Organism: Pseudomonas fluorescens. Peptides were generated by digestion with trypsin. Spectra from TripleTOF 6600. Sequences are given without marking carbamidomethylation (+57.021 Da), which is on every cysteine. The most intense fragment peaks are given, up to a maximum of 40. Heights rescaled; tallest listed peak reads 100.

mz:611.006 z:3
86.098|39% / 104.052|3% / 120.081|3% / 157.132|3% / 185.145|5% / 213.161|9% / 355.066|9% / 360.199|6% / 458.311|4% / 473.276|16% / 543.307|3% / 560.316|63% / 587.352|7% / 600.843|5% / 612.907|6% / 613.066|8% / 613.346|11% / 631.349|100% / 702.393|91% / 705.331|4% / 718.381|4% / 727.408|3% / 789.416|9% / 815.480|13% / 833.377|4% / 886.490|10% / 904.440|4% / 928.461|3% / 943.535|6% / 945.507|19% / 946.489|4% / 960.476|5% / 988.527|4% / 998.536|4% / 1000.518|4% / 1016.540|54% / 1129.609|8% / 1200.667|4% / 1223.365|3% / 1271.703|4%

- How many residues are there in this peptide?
  18 residues in total.

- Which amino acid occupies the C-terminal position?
  R (arginine).

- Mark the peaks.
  {"y3": 360.199, "y5": 560.316, "y6": 631.349, "y7": 702.393, "y8": 815.480, "y10": 943.535, "b2": 213.161, "b9": 945.507, "b10": 1016.540, "b12": 1200.667, "b13": 1271.703, "y6-H2O": 613.346, "b10-H2O": 998.536, "Imm-L/I": 86.098, "Imm-F": 120.081}

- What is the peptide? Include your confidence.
  - VLVLNDSFGALAASLQGR | 99%

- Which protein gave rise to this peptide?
  Ribosomal RNA large subunit methyltransferase G (rlmG, A0A5E6VGF2), residues 49 to 66.

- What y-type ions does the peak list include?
  y3, y5, y6, y7, y8 and y10.

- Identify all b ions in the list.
  b2, b9, b10, b12 and b13.

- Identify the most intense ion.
  The ion observed at m/z 631.349 is y6. It represents the last 6 residues (ASLQGR), charge 1+.